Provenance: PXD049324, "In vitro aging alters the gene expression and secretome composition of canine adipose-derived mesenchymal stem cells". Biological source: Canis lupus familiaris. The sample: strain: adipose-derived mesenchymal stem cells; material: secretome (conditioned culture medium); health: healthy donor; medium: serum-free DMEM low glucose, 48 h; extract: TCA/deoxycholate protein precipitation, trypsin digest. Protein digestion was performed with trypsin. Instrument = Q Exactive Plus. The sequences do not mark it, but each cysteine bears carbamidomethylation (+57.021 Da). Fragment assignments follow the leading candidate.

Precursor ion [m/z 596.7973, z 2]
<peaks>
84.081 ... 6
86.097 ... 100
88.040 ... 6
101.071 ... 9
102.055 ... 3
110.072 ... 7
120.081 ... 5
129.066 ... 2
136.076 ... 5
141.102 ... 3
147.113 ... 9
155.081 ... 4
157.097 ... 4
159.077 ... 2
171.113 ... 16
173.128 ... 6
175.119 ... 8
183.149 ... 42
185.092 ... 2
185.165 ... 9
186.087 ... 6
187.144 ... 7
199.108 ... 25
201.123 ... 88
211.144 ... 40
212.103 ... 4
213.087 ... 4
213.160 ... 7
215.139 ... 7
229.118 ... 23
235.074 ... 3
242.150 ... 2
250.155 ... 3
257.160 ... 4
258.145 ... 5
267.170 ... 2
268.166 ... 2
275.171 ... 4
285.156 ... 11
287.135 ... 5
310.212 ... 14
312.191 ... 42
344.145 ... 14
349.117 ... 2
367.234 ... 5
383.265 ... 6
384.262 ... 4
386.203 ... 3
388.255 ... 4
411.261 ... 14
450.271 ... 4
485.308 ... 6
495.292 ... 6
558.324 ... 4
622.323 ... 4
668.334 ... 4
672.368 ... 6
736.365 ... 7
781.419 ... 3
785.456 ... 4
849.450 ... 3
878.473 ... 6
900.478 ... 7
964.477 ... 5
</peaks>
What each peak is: 147.113 -> y(1), 275.171 -> y(2), 388.255 -> y(3), 622.323 -> y(5), 736.365 -> y(6), 849.450 -> y(7), 964.477 -> y(8), 229.118 -> b(2), 344.145 -> b(3), 257.160 -> y(2)-H2O, 258.145 -> y(2)-NH3, 558.324 -> y(5)-CH4SO, 672.368 -> y(6)-CH4SO, 785.456 -> y(7)-CH4SO, 900.478 -> y(8)-CH4SO, 88.040 -> a(1), 201.123 -> a(2), 235.074 -> int SM[Oxidation], 242.150 -> int LQ, 349.117 -> int NSM[Oxidation], 84.081 -> imm. K-NH3, 86.097 -> imm. L/I, 101.071 -> imm. Q
First choice: DLDLNSM[Oxidation]LQK (near certain, 99%)
Modified residues: oxidation on M7
Calculated monoisotopic mass: 1191.5805 Da
Explained intensity: 47%
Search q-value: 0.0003
Neutral mass: 1191.580 Da
Residues whose order the peaks leave open: D1-L2, S6-M7